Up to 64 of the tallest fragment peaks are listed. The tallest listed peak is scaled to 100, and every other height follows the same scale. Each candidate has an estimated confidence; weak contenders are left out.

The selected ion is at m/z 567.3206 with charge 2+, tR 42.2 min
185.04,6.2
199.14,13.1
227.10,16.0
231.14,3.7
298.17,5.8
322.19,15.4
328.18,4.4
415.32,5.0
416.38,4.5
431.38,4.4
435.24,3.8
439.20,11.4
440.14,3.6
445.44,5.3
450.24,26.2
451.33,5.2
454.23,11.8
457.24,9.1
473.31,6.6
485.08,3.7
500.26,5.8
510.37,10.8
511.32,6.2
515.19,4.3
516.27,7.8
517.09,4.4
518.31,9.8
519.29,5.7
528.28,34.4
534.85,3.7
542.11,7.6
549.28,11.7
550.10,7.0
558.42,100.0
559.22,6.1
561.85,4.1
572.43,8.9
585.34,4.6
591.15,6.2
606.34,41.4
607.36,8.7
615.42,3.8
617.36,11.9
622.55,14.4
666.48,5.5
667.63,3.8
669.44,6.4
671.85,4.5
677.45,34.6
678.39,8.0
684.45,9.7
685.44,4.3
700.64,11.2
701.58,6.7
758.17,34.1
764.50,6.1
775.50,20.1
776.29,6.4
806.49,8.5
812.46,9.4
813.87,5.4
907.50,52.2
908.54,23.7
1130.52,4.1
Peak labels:
322.19	y2 +FR
450.24	y3 +Q
549.28	y4 +V
606.34	y5 +G
677.45	y6 +A
806.49	y7 +E
907.50	y8 +T
454.23	y8++
227.10	b2 +LL
328.18	b3 +T
457.24	b4 +E
528.28	b5 +A
585.34	b6 +G
684.45	b7 +V
812.46	b8 +Q
439.20	b4-H2O
510.37	b5-H2O
666.48	b7-H2O
199.14	a2
558.42	p-H2O++
440.14	b4-H2O isotope
451.33	y3 isotope
607.36	y5 isotope
678.39	y6 isotope
685.44	b7 isotope
908.54	y8 isotope
Likeliest peptide: LLTEAGVQFR
Match confidence: 99%
Alternatives: n/a
PTMs: none
Matched intensity: 64%
Neutral mass: 1132.627 Da
Order not fixed by the main ion series: F9-R10

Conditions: The sample material stems from Cutibacterium granulosum DSM 20700. Digestion of the proteins employed trypsin. Data were collected with CID fragmentation on Orbitrap Fusion Lumos. Fragment m/z values are accurate only to about 0.5.